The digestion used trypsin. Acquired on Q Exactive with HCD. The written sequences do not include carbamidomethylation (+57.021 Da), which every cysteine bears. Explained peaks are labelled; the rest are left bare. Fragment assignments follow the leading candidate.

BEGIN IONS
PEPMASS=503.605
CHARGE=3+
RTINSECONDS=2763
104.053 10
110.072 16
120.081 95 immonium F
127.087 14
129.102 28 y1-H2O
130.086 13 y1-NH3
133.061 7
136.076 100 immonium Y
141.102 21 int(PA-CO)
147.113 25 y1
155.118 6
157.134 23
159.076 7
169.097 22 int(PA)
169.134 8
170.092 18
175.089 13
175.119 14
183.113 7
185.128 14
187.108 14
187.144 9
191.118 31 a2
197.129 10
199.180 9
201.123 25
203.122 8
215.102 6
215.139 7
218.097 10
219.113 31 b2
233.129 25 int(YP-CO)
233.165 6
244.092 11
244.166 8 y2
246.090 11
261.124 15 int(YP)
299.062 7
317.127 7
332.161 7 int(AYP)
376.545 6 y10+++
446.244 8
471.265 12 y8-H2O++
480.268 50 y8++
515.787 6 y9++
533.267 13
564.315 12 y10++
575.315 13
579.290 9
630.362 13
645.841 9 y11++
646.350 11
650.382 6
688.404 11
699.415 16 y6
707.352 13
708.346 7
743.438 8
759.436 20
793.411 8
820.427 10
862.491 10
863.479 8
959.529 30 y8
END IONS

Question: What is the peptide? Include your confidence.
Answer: FAYPAPYTTRPPK (99%)